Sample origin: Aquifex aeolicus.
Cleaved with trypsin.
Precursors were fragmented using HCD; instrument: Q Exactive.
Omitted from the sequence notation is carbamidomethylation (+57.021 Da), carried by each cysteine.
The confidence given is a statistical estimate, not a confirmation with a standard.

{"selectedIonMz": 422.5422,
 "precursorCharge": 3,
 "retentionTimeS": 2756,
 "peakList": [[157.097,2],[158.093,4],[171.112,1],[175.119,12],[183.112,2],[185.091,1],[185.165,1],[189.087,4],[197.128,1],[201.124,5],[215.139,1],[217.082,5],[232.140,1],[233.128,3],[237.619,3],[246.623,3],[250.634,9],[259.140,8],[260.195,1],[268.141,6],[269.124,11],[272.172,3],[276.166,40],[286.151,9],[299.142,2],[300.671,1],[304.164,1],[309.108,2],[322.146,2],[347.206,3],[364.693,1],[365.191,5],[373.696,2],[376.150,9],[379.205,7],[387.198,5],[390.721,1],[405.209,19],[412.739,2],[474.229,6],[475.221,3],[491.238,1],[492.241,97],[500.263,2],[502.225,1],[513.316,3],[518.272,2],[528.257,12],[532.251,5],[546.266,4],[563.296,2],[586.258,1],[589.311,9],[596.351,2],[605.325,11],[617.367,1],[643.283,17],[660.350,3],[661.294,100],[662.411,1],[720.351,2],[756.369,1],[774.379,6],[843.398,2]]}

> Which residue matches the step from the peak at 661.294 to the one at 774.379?
The separation is 113.085, consistent with leucine or isoleucine (L/I) at residue mass 113.084.

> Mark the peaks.
y1-17 = 158.09, y1 = 175.12, internal IS-18 = 183.11, internal SE-28 = 189.09, internal IS = 201.12, internal SE = 217.08, y4-18^2+ = 237.62, y4^2+ = 246.62, y2-17 = 259.14, b2-18 = 268.14, b2-17 = 269.12, y2 = 276.17, b2 = 286.15, b5-18^2+ = 322.15, b3-18 = 365.19, internal PYD = 376.15, y3-18 = 387.20, y3 = 405.21, y4-18 = 474.23, y4 = 492.24, a4 = 518.27, b4-18 = 528.26, internal RPYD = 532.25, b4 = 546.27, y5 = 605.33, b5-18 = 643.28, b5 = 661.29, y6 = 720.35, b6-18 = 756.37, b6 = 774.38, b7-18 = 843.40

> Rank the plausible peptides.
ERPYDISETR
ID confidence: 0.99
Also possible: none

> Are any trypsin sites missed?
None.